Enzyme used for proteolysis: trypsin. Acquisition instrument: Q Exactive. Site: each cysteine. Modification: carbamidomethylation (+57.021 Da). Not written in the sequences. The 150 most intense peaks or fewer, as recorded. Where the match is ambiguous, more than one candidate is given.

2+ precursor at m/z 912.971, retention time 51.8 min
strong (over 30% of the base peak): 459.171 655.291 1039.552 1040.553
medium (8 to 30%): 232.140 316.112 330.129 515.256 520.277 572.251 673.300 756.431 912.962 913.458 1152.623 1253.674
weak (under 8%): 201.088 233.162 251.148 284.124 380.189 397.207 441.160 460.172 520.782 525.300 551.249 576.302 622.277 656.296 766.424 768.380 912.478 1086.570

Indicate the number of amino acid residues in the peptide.
The peptide is 17 residues long.

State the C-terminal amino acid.
Arginine, symbol R.

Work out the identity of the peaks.
232.140,y2
515.256,y5
756.431,y7
1039.552,y10
520.277,y10²⁺
1152.623,y11
1253.674,y12
330.129,b3
459.171,b4
572.251,b5
673.300,b6
441.160,b4-H2O
655.291,b6-H2O
768.380,b7-H2O
912.962,precursor²⁺
201.088,internal-AE
284.124,internal-PAD
316.112,internal-DAE
397.207,internal-IPAD
525.300,internal-PADLK
460.172,b4 13C
520.782,y10²⁺ 13C
656.296,b6-H2O 13C
913.458,precursor²⁺ 13C
1040.553,y10 13C

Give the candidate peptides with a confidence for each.
[Acetyl]-TDAELTIPADLKPADGR
Probability correct: 0.99

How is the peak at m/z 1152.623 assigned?
The signal at m/z 1152.623 corresponds to y11, namely the last 11 residues (IPADLKPADGR), charge 1+.

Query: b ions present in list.
b3, b4, b5 and b6.

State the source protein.
Phosphoserine aminotransferase (serC, A0A9R0P6B8), residues 2 to 18.

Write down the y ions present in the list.
y2, y5, y7, y10, y11 and y12.